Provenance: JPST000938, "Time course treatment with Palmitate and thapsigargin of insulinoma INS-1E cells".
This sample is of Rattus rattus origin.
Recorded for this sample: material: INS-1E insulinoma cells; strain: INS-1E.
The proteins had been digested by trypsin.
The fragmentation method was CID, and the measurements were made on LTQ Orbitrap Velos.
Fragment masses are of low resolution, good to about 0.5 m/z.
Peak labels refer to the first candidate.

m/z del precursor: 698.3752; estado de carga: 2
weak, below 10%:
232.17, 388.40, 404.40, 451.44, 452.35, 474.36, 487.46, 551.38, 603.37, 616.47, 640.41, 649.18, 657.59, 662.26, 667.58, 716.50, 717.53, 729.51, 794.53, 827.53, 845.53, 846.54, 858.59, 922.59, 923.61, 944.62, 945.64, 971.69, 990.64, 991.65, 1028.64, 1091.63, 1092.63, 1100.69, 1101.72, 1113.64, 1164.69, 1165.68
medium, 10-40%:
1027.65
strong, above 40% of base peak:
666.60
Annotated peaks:
y2 232.17
y4 474.36
y5 603.37
y6 716.50
y7 845.53
y8 944.62
b1 452.35
b2 551.38
b5 922.59
b7 1164.69
y7-H2O 827.53
y6 13C 717.53
y7 13C 846.54
b5 13C 923.61
y8 13C 945.64
b7 13C 1165.68
Peptide matches: {"[iTRAQ8plex]-M[Oxidation]VEIEIEGR": 0.90}
Elemental formula: C52[13C]7H102N15[15N]O20S
Theoretical neutral mass: 1394.7382 Da
Error: -1.7 ppm
Source protein: Bromodomain containing 1 (Brd1, D3ZUW8)
Neutral mass: 1394.736 Da
Residues the ladder does not order: I6-E7, G8-R9